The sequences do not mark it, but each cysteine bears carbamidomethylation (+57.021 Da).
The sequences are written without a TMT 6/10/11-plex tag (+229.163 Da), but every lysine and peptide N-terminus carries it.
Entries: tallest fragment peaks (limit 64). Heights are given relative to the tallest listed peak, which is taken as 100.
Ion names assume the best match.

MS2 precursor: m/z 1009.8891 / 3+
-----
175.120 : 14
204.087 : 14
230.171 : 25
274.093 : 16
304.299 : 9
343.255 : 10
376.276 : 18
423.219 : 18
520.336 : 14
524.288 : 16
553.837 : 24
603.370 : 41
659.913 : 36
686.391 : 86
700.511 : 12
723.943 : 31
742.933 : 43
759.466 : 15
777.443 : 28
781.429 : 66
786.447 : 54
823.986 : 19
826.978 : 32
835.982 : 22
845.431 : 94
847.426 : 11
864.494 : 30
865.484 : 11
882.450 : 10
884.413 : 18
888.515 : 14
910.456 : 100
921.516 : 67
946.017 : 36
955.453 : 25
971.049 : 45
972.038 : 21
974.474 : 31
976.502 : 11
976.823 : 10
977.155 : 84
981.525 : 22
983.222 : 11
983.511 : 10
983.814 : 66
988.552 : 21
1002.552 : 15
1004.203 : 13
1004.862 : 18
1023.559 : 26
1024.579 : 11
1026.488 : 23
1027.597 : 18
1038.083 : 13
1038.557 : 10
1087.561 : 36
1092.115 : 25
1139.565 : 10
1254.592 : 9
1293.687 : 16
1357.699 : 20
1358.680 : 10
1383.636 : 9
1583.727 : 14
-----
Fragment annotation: 175.120 is y(1) +R, 845.431 is y(9), 423.219 is y(9)(2+), 974.474 is y(10) +E, 1087.561 is y(11) +L, 1357.699 is y(14) +GNV, 343.255 is b(1) +L, 700.511 is b(2) +K, 686.391 is b(8)(2+), 742.933 is b(9)(2+) +I, 786.447 is b(10)(2+) +S, 835.982 is b(11)(2+) +V, 864.494 is b(12)(2+) +G, 921.516 is b(13)(2+) +N, 971.049 is b(14)(2+) +V, 1027.597 is b(15)(2+) +L, 1092.115 is b(16)(2+) +E, 781.429 is y(9)-CH4SO, 1023.559 is y(11)-CH4SO, 1293.687 is y(14)-CH4SO, 777.443 is b(10)-H2O(2+), 826.978 is b(11)-H2O(2+), 988.552 is p-CH4SO(3+), 1004.203 is p-NH3(3+), 230.171 is whole tag
Proposed sequence: LKPECLGDISVGNVLEPGAGAVM[Oxidation]AR (confident, 99%)
Modifications: oxidation on M23 | Theoretical neutral mass: 3026.6299 Da | Precursor mass error: +5.2 ppm | From protein: 3-ketoacyl-CoA thiolase A, peroxisomal (Acaa1a, P21775) | Location: 88-112 | Species: Rattus norvegicus | Neutral mass: 3026.645 Da | Residues whose order the peaks leave open: P3-D8, P17-A24
Probable second peptide in the scan: KQEYVVIQAEEDLAATSGDSVYR (3+, m/z 1010.54): 884.413 is y(8), 955.453 is y(9), 1026.488 is y(10), 1139.565 is y(11), 1254.592 is y(12), 1383.636 is y(13), 1583.727 is y(15)

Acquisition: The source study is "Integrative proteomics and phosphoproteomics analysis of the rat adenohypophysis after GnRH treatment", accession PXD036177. Sampled organism(s): Rattus norvegicus. Enzyme used for proteolysis: trypsin. Spectra were recorded on Q Exactive HF using HCD fragmentation.